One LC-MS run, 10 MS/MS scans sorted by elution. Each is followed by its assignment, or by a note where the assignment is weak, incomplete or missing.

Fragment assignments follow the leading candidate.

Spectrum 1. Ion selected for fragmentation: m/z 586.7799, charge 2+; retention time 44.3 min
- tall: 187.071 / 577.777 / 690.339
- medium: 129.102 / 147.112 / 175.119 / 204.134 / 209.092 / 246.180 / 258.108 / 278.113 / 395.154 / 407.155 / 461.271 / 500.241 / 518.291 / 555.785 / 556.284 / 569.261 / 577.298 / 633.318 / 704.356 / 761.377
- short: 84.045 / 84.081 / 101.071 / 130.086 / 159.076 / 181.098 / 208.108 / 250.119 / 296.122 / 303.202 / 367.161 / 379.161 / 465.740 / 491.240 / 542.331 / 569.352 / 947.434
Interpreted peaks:
147.112  y1+ +K
246.180  y2+ +V
461.271  y4+ +SQ
633.318  y5+ +D[Carbamidomethyl]
690.339  y6+ +G
761.377  y7+ +A
947.434  y9+ +GE
129.102  y1-H2O+
130.086  y1-NH3+
208.108  b2-H2O+
209.092  b2-NH3+
395.154  b4-NH3+
101.071  a1+
577.777  parent-H2O++
159.076  internal-GE-CO
187.071  internal-GE
258.108  internal-GEA
84.045  imm E-H2O
84.081  imm K-NH3
Top hit: QPGEAGD[Carbamidomethyl]SQVK
Match confidence: likely
Other contenders: none found

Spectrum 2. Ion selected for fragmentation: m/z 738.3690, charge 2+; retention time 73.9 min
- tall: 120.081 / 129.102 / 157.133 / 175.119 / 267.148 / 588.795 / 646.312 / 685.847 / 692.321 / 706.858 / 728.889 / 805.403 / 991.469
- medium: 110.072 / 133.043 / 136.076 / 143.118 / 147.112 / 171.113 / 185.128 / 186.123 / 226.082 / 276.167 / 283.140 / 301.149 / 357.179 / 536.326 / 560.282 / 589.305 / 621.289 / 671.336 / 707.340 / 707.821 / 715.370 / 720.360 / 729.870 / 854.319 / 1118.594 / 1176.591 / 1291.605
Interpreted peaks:
175.119  y1+ +R
276.167  y2+ +T
621.289  y5+ +TS[Formyl]E
692.321  y6+ +A
805.403  y7+ +I
991.469  y9+ +GE
560.282  y10++ +K
1176.591  y11+ +G
588.795  y11++
1291.605  y12+ +D
646.312  y12++
185.128  b2+ +AI
357.179  b4+ +DG
671.336  b7+ +KGE
157.133  a2+
301.149  internal-DGK
Top hit: AIDGKGEIATS[Formyl]ETR
Match confidence: possible
Other contenders: AIDGKGEIAT[Formyl]SETR (unlikely)

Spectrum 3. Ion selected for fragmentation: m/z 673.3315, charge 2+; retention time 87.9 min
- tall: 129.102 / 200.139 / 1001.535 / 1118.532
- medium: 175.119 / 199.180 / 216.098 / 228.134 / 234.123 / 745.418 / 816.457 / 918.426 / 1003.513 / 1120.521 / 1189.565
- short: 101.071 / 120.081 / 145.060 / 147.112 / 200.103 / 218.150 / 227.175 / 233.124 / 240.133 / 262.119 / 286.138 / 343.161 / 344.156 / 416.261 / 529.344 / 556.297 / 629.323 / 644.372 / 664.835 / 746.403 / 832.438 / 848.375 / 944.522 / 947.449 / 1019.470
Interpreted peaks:
175.119  y1+ +R
240.133  b3-H2O+
Top hit: GTVLEAEDTSPAR
Match confidence: possible
Other contenders: LHDDYGIDQLR with an M+1 precursor (unlikely)

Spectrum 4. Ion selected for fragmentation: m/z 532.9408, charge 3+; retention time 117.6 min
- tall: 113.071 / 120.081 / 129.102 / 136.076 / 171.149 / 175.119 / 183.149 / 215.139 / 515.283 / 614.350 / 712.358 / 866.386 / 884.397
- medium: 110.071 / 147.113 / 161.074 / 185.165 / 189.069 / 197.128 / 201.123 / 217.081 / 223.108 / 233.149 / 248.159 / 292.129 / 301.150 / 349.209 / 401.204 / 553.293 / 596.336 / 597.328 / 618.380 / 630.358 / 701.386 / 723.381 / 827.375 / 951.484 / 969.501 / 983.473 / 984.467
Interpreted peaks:
147.113  y1+ +K
248.159  y2+ +T
349.209  y3+ +T
597.328  y5+ +TF
712.358  y6+ +D
827.375  y7+ +D
884.397  y8+ +G
983.473  y9+ +V
301.150  b2+ +[Carbamidomethyl]-KD
515.283  b4+ +TL
614.350  b5+ +V
129.102  y1-H2O+
866.386  y8-H2O+
596.336  b5-H2O+
197.128  internal-TL-H2O
215.139  internal-TL
217.081  internal-DT
120.081  imm F
Top hit: [Carbamidomethyl]-KDTLVVGDDTFTTK
Match confidence: possible
Other contenders: KD[Carbamidomethyl]TLVVGDDTFTTK (unlikely); K[Carbamidomethyl]DTLVVGDDTFTTK (unlikely)

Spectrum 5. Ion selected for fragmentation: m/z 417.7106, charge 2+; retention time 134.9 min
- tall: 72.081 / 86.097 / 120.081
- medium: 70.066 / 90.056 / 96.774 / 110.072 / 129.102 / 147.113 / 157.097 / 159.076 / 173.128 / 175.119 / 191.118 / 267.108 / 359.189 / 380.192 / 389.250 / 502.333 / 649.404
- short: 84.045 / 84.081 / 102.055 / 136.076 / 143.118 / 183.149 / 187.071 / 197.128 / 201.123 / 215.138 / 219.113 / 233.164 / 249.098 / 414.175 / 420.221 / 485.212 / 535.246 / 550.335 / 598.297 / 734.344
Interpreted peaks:
90.056  y1+ +A
219.113  b2+ +AF
485.212  b4+ +EH
598.297  b5+ +I
191.118  a2+
249.098  internal-EH-H2O
267.108  internal-EH
380.192  internal-EHI
414.175  internal-FEH
84.045  imm E-H2O
86.097  imm L/I
102.055  imm E
110.072  imm H
120.081  imm F
Top hit: AFEHIFA
Match confidence: possible
Other contenders: none found

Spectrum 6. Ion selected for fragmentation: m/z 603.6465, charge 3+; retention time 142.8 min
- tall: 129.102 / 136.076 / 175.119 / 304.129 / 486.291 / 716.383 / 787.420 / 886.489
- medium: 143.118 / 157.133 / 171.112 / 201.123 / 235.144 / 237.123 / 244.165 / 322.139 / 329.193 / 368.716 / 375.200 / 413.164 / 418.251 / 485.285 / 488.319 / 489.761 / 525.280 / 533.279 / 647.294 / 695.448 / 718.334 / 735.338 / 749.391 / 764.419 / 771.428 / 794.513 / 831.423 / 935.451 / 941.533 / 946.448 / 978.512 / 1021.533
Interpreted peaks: no assignments
Top hit: unassigned

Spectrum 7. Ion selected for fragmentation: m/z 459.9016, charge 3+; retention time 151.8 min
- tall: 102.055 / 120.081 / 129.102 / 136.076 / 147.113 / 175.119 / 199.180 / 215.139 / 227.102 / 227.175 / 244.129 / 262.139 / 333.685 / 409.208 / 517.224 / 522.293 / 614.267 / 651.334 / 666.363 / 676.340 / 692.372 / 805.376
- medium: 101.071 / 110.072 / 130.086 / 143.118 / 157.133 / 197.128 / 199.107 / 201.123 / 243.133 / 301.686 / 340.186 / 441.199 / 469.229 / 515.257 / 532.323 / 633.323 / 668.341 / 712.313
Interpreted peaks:
147.113  y1+ +K
262.139  y2+ +D
409.208  y3+ +F
522.293  y4+ +I
651.334  y5+ +E
517.224  b4+
129.102  y1-H2O+
130.086  y1-NH3+
244.129  y2-H2O+
633.323  y5-H2O+
340.186  internal-EPL
469.229  internal-EPLE
102.055  imm E
120.081  imm F
Top hit: [Carbamidomethyl]-SKDEPLEIFDK
Match confidence: possible
Other contenders: SK[Carbamidomethyl]DEPLEIFDK (unlikely); SKDE[Carbamidomethyl]PLEIFDK (unlikely); SKD[Carbamidomethyl]EPLEIFDK (unlikely)

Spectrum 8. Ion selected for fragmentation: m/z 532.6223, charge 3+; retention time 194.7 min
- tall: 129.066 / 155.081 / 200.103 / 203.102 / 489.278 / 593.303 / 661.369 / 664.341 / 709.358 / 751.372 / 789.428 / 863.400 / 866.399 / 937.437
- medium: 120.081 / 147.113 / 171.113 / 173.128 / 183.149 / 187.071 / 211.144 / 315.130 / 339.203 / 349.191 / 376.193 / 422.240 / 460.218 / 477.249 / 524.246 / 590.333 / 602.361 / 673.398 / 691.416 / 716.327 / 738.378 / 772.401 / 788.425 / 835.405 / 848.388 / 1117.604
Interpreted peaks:
376.193  y3+ +NSR
489.278  y4+ +I
602.361  y5+ +L
673.398  y6+ +A
788.425  y7+ +D
709.358  b6+
120.081  imm F
Top hit: K[Carbamidomethyl]GFYGVVDALINSR
Match confidence: unlikely
Other contenders: [Carbamidomethyl]-KGFYGVVDALINSR (unlikely)

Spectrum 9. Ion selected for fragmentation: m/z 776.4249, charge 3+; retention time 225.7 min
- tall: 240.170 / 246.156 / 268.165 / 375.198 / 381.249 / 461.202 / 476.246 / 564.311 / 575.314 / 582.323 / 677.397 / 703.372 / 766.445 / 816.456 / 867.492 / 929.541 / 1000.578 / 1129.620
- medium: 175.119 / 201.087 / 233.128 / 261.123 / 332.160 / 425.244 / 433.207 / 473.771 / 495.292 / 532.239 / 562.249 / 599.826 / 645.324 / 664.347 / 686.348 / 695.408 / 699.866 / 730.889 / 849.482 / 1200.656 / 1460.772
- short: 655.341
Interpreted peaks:
175.119  y1+ +R
246.156  y2+ +A
375.198  y3+ +E
476.246  y4+ +T
575.314  y5+ +V
703.372  y6+ +Q
816.456  y7+ +L
929.541  y8+ +L
1000.578  y9+ +A
1129.620  y10+ +E
1200.656  y11+ +A
1460.772  y13+ +PY
730.889  y13++
268.165  b2+ +[Carbamidomethyl]-PL
381.249  b3+ +L
495.292  b4+ +N
582.323  b5+ +S
695.408  b6+ +L
766.445  b7+ +A
867.492  b8+ +T
686.348  y6-NH3+
564.311  b5-H2O+
677.397  b6-H2O+
849.482  b8-H2O+
240.170  a2+
201.087  internal-AE
233.128  internal-PY-CO
261.123  internal-PY
332.160  internal-PYA
433.207  internal-ATPY
461.202  internal-PYAE
532.239  internal-PYAEA
645.324  internal-PYAEAL
Top hit: [Carbamidomethyl]-PLLNSLATPYAEALLQVTEAR
Match confidence: possible
Other contenders: none found

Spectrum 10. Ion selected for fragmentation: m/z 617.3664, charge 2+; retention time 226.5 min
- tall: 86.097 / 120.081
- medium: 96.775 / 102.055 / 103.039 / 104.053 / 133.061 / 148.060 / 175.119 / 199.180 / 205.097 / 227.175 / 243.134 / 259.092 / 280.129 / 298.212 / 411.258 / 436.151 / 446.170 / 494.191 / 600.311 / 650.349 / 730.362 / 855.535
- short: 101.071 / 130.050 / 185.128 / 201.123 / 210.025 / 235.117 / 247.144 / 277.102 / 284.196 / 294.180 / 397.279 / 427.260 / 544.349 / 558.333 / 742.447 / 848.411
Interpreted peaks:
133.061  y2+ +GG
280.129  y3+ +F
227.175  b2+ +II
298.212  b3+ +A
397.279  b4+ +V
544.349  b5+ +F
742.447  b7+ +PT
855.535  b8+ +L
199.180  a2+
185.128  internal-IA
205.097  internal-FG
247.144  internal-VF
284.196  internal-IAV
411.258  internal-PTLV
86.097  imm L/I
120.081  imm F
Top hit: IIAVFPTLVFGG
Match confidence: confident
Other contenders: none found
Formula: C62H96N12O14
Theoretical neutral mass: 1232.7169 Da
Cleavages seen: 8 of 11
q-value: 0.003

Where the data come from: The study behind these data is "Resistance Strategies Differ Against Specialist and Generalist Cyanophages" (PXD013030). The sample: organism: Synechococcus; treatment: cyanophage infection. The proteins had been digested by trypsin. Instrument and fragmentation method: Q Exactive, HCD.